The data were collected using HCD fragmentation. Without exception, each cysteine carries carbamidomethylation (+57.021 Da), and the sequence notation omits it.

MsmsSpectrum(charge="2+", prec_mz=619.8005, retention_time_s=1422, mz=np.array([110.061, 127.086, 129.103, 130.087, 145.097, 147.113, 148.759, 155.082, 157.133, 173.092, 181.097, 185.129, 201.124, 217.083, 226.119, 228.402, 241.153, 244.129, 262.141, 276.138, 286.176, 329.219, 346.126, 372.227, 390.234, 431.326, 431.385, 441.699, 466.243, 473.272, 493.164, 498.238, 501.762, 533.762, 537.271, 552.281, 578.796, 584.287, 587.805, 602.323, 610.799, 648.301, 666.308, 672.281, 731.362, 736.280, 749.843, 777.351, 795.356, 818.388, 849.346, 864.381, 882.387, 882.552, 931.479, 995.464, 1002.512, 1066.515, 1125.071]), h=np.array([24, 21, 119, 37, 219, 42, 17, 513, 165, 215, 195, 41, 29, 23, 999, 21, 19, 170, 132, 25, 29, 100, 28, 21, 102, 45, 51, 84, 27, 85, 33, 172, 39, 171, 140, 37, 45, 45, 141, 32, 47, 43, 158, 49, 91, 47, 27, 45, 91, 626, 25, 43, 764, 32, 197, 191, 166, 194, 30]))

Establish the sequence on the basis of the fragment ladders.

Precursor at m/z 619.8005 and 2+, hence neutral mass 1237.586 Da.

y series | from C-terminus | start H2O + H+ (19.018):
y1 147.113: +128.095 = K
y2 262.141: +115.028 = D
y3 390.234: +128.093 = K
y4 537.271: +147.037 = M(+15.99)
y5 666.308: +129.037 = E
y6 795.356: +129.048 = E
y7 882.387: +87.031 = S
y8 995.464: +113.077 = L/I
y9 1066.515: +71.051 = A
Last y -> MH+ (whole peptide): 172.08 = possibly A + T (order not shown)

The b ions, taken from the N-terminus, build up from a proton (1.007):
b2 173.092: +172.085 = possibly A + T (order not shown)
b3 244.129: +71.037 = A

These steps get as far as <gap 172.085>ALSEEM[Oxidation]KDK, leaving the gaps open. I and L are not distinguished.

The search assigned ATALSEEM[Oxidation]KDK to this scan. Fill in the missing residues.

172.085 = AT (calculated 172.085)
The whole peptide comes to 1237.586 Da, against 1237.586 measured.

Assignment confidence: 99%
Labelled peaks:
147.11	y1+
262.14	y2+
390.23	y3+
537.27	y4+
666.31	y5+
795.36	y6+
882.39	y7+
441.70	y7++
995.46	y8+
498.24	y8++
1066.52	y9+
533.76	y9++
584.29	y10++
173.09	b2+
244.13	b3+
129.10	y1-H2O+
130.09	y1-NH3+
372.23	y3-H2O+
473.27	y4-CH4SO+
648.30	y5-H2O+
731.36	y6-CH4SO+
777.35	y6-H2O+
818.39	y7-CH4SO+
864.38	y7-H2O+
931.48	y8-CH4SO+
466.24	y8-CH4SO++
1002.51	y9-CH4SO+
501.76	y9-CH4SO++
552.28	y10-CH4SO++
155.08	b2-H2O+
226.12	b3-H2O+
145.10	a2+
587.81	precursor-CH4SO++
610.80	precursor-H2O++
157.13	int. AL-CO
185.13	int. AL
201.12	int. LS
217.08	int. SE
276.14	int. M[Oxidation]K
286.18	int. TAL
346.13	int. SEE
493.16	int. SEEM[Oxidation]